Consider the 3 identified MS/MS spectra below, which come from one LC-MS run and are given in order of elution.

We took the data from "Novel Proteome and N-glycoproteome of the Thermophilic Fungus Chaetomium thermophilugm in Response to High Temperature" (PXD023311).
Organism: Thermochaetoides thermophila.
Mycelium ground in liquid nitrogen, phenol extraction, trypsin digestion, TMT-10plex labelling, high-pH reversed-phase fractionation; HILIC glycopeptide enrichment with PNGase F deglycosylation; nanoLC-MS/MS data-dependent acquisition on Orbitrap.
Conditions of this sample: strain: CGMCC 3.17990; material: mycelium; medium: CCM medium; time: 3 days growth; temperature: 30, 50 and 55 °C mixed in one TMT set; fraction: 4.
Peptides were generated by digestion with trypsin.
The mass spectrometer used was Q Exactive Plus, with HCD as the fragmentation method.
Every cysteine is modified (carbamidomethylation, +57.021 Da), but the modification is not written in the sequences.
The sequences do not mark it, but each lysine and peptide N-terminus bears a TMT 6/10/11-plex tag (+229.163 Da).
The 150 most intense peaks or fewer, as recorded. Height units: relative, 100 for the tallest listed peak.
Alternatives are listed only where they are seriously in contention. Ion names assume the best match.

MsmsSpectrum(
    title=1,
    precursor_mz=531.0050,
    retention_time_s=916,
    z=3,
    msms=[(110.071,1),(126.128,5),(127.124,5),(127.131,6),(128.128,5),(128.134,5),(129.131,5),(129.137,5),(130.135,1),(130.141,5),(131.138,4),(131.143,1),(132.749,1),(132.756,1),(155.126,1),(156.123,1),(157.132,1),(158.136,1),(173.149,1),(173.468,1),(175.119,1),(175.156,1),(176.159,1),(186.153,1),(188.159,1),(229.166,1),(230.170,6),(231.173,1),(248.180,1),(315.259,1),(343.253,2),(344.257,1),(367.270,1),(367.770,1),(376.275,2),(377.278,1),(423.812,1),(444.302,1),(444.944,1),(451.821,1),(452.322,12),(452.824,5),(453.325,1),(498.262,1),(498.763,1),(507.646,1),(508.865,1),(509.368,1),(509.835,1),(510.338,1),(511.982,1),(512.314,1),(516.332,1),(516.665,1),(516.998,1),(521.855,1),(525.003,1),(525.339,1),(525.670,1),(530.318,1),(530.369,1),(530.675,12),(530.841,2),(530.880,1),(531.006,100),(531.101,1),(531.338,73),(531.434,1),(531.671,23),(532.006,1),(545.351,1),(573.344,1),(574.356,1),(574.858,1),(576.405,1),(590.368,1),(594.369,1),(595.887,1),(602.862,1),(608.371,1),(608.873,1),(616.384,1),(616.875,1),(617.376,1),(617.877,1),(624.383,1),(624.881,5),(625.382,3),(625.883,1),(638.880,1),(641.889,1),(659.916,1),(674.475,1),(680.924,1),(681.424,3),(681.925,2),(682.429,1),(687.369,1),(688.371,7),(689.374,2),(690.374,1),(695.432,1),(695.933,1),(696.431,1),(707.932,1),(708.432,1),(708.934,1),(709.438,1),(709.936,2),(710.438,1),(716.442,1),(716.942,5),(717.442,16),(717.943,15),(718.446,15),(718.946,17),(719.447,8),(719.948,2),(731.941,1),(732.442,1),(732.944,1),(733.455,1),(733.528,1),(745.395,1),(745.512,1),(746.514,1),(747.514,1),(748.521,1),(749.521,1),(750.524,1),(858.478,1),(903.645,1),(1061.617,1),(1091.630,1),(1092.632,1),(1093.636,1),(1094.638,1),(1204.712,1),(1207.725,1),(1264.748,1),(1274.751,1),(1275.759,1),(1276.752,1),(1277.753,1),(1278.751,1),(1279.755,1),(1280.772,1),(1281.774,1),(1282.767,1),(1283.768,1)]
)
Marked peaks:
376.28,y1 +K
733.53,y2 +K
367.27,y2++
423.81,y3++ +I
903.65,y4 +G
452.32,y4++
509.84,y5++ +D
574.36,y6++ +E
624.88,y7++ +T
343.25,b1 +I
444.30,b2 +T
573.34,b3 +E
688.37,b4 +D
745.40,b5 +G
858.48,b6 +I
608.37,b7++ +K
315.26,a1
545.35,a3
525.00,parent-H2O+++
531.01,parent+++
230.17,cleaved tag
126.13,reporter ion
127.12,reporter ion
127.13,reporter ion
128.13,reporter ion
128.13,reporter ion
129.13,reporter ion
129.14,reporter ion
130.14,reporter ion
130.14,reporter ion
131.14,reporter ion
131.14,reporter ion
231.17,cleaved tag iso1
344.26,b1 iso1
367.77,y2++ iso1
377.28,y1 iso1
452.82,y4++ iso1
453.33,y4++ iso2
510.34,y5++ iso1
525.34,parent-H2O+++ iso1
525.67,parent-H2O+++ iso2
531.34,parent+++ iso1
531.67,parent+++ iso2
532.01,parent+++ iso3
574.86,y6++ iso1
608.87,b7++ iso1
625.38,y7++ iso1
625.88,y7++ iso2
689.37,b4 iso1
690.37,b4 iso2
Ranking:
1. ITEDGIKK (99%)
Precursor error: -1.8 ppm | Intensity explained: 68% | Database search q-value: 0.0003 | Protein match: Malate synthase (CTHT_0012510, G0S166) | Residues: 415-422 | Measured neutral mass: 1589.993 Da

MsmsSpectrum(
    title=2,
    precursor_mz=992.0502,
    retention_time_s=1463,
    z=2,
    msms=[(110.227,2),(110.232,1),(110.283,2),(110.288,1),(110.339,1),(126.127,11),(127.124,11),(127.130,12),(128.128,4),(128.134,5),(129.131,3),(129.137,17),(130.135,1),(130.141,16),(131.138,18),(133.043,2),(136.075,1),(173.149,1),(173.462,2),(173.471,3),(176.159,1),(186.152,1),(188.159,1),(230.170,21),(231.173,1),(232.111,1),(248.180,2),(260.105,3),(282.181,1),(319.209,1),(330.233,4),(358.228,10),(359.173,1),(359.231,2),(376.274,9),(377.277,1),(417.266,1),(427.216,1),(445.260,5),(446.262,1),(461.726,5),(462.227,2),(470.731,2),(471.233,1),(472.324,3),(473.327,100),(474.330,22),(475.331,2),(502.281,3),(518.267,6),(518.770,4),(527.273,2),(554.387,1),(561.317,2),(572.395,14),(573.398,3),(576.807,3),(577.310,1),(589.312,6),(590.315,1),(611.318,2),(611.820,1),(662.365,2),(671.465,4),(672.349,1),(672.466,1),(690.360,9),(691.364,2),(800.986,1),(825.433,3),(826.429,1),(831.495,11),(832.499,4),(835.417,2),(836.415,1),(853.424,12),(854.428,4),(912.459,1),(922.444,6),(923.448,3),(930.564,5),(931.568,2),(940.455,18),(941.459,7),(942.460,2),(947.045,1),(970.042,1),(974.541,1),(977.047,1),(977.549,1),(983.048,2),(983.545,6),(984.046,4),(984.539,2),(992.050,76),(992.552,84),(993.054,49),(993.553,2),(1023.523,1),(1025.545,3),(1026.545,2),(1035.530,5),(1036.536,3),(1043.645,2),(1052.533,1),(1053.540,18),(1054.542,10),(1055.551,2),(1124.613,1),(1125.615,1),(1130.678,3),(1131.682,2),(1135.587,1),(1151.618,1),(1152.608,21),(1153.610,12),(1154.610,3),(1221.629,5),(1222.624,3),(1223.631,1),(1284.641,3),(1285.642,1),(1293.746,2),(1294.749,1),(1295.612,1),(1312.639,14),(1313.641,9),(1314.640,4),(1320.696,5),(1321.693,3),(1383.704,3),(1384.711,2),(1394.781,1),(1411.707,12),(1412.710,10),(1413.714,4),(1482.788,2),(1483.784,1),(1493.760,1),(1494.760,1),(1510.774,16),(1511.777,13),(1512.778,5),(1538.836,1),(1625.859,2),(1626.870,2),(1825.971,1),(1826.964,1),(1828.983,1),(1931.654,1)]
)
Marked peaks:
376.27,y1 +K
473.33,y2 +P
572.40,y3 +V
671.47,y4 +V
831.50,y5 +C
930.56,y6 +V
1043.65,y7 +L
1130.68,y8 +S
1293.75,y9 +Y
1394.78,y10 +T
1538.84,y12 +GS
1625.86,y13 +S
358.23,b1 +Q
445.26,b2 +S
502.28,b3 +G
589.31,b4 +S
690.36,b5 +T
853.42,b6 +Y
940.46,b7 +S
1053.54,b8 +L
1152.61,b9 +V
1312.64,b10 +C
1411.71,b11 +V
1510.77,b12 +V
554.39,y3-H2O
672.35,b5-H2O
835.42,b6-H2O
922.44,b7-H2O
1035.53,b8-H2O
1135.59,b9-NH3
1295.61,b10-NH3
1493.76,b12-NH3
330.23,a1
417.27,a2
561.32,a4
662.37,a5
825.43,a6
912.46,a7
1025.55,a8
1124.61,a9
1284.64,a10
1383.70,a11
1482.79,a12
983.05,parent-H2O++
983.55,parent-NH3++
992.05,parent++
232.11,int VC-CO
260.11,int VC
359.17,int VCV
133.04,immonium C(cam)
136.08,immonium Y
230.17,cleaved tag
126.13,reporter ion
127.12,reporter ion
127.13,reporter ion
128.13,reporter ion
128.13,reporter ion
129.13,reporter ion
129.14,reporter ion
130.14,reporter ion
130.14,reporter ion
131.14,reporter ion
231.17,cleaved tag iso1
359.23,b1 iso1
377.28,y1 iso1
446.26,b2 iso1
474.33,y2 iso1
475.33,y2 iso2
573.40,y3 iso1
590.32,b4 iso1
672.47,y4 iso1
691.36,b5 iso1
826.43,a6 iso1
832.50,y5 iso1
836.42,b6-H2O iso1
854.43,b6 iso1
923.45,b7-H2O iso1
931.57,y6 iso1
941.46,b7 iso1
942.46,b7 iso2
984.05,parent-NH3++ iso1
984.54,parent-NH3++ iso2
992.55,parent++ iso1
993.05,parent++ iso2
993.55,parent++ iso3
1026.55,a8 iso1
1036.54,b8-H2O iso1
1054.54,b8 iso1
1055.55,b8 iso2
1125.62,a9 iso1
1131.68,y8 iso1
1153.61,b9 iso1
1154.61,b9 iso2
1285.64,a10 iso1
1294.75,y9 iso1
1313.64,b10 iso1
1314.64,b10 iso2
1384.71,a11 iso1
1412.71,b11 iso1
1413.71,b11 iso2
1483.78,a12 iso1
1494.76,b12-NH3 iso1
1511.78,b12 iso1
1512.78,b12 iso2
1626.87,y13 iso1
Ranking:
1. QSGSTYSLVCVVPK (99%)
Precursor error: -2.7 ppm | Intensity explained: 91% | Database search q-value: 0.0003 | Protein match: Carbon-sulfur lyase-like protein (CTHT_0051380, G0SDD3) | Residues: 35-48 | Measured neutral mass: 1982.086 Da

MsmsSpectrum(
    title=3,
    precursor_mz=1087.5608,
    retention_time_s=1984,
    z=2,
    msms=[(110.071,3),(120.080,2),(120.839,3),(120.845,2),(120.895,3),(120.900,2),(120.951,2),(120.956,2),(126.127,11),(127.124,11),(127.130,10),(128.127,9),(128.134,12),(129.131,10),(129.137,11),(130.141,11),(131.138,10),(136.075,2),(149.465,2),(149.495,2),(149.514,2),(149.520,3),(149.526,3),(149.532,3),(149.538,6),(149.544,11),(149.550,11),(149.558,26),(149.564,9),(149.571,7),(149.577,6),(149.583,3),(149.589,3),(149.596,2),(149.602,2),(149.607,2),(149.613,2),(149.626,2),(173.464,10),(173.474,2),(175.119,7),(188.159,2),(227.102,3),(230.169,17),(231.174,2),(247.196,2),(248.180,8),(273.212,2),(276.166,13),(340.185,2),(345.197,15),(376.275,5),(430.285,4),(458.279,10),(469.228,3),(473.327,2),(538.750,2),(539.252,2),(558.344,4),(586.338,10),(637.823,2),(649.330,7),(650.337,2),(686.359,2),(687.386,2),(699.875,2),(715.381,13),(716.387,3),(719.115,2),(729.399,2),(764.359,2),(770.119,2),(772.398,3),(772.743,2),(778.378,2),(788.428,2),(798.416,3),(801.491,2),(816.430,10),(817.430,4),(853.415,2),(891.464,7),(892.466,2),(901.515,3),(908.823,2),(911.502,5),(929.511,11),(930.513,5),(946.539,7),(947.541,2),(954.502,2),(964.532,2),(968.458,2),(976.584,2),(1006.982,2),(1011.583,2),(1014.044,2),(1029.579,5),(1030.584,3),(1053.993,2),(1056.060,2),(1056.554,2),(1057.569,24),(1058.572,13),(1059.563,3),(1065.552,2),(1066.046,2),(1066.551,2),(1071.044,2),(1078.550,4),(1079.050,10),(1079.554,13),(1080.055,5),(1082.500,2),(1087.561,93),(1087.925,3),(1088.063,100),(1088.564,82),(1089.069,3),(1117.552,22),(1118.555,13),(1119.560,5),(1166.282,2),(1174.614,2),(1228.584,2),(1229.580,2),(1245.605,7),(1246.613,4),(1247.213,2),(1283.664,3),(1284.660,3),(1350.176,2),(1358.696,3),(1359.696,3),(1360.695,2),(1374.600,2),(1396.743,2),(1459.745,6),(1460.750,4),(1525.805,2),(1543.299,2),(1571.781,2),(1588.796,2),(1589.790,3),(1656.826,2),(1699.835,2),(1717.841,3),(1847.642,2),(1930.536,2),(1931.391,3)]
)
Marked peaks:
175.12,y1 +R
276.17,y2 +T
649.33,y5 +MIE
778.38,y6 +E
891.46,y7 +L
1117.55,y9 +PE
1245.61,y10 +Q
1358.70,y11 +L
1459.75,y12 +T
1588.80,y13 +E
345.20,b1 +D
458.28,b2 +L
586.34,b3 +Q
715.38,b4 +E
816.43,b5 +T
929.51,b6 +L
1057.57,b7 +Q
1283.66,b9 +PE
1396.74,b10 +L
1525.81,b11 +E
1656.83,b12 +M
1228.58,y10-NH3
1699.84,y14-NH3
798.42,b5-H2O
911.50,b6-H2O
430.29,a2
558.34,a3
687.39,a4
788.43,a5
901.52,a6
1029.58,a7
1078.55,parent-H2O++
1079.05,parent-NH3++
1087.56,parent++
227.10,int PE
340.19,int PEL
469.23,int PELE
230.17,cleaved tag
126.13,reporter ion
127.12,reporter ion
127.13,reporter ion
128.13,reporter ion
128.13,reporter ion
129.13,reporter ion
129.14,reporter ion
130.14,reporter ion
131.14,reporter ion
231.17,cleaved tag iso1
650.34,y5 iso1
716.39,b4 iso1
817.43,b5 iso1
892.47,y7 iso1
930.51,b6 iso1
1030.58,a7 iso1
1058.57,b7 iso1
1079.55,parent-NH3++ iso1
1080.06,parent-NH3++ iso2
1088.06,parent++ iso1
1088.56,parent++ iso2
1089.07,parent++ iso3
1118.56,y9 iso1
1119.56,y9 iso2
1229.58,y10-NH3 iso1
1246.61,y10 iso1
1284.66,b9 iso1
1359.70,y11 iso1
1360.70,y11 iso2
1460.75,y12 iso1
1589.79,y13 iso1
Ranking:
1. DLQETLQPELEMIETR (99%)
Precursor error: -3.2 ppm | Intensity explained: 74% | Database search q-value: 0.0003 | Protein match: Putative hmp1 protein (CTHT_0051240, G0SDC0) | Residues: 112-127 | Measured neutral mass: 2173.107 Da